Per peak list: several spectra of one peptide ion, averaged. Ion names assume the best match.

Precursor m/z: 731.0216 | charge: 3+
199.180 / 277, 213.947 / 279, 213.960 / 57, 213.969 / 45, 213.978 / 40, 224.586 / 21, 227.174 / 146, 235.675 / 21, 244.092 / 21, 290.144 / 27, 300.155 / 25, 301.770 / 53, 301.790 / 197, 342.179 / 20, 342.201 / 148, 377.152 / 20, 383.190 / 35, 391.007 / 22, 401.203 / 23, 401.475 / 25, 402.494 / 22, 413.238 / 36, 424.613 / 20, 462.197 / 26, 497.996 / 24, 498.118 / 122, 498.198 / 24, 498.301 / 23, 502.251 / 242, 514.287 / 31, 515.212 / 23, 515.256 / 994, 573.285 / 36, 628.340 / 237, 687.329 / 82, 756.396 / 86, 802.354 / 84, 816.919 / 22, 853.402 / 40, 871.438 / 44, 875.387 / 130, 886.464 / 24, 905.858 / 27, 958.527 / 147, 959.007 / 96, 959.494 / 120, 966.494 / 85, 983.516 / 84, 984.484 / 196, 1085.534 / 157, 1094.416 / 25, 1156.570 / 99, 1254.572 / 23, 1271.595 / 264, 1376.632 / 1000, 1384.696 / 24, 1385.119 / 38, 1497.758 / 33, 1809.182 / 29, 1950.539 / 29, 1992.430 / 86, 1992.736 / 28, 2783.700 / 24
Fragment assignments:
290.144	y2 +DR
515.256	y4 +PQ
628.340	y5 +L
756.396	y6 +Q
984.484	y8 +NN
1085.534	y9 +T
1156.570	y10 +A
1271.595	y11 +D
1497.758	y13 +IL
244.092	b2 +EN
1254.572	y11-NH3
300.155	internal LDA
342.201	internal ILD
401.203	internal LDAT
413.238	internal ILDA
498.301	internal RILD
Best match: ENT[Phospho]LRILDATNNQLPQDR, probability 0.99
Formula: C87H148N29O35P
Bonds covered: 10 of 17
From protein: Chaperone protein FimC (fimC, P31697)

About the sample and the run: The sample originates from Escherichia coli. The fragmentation method was HCD.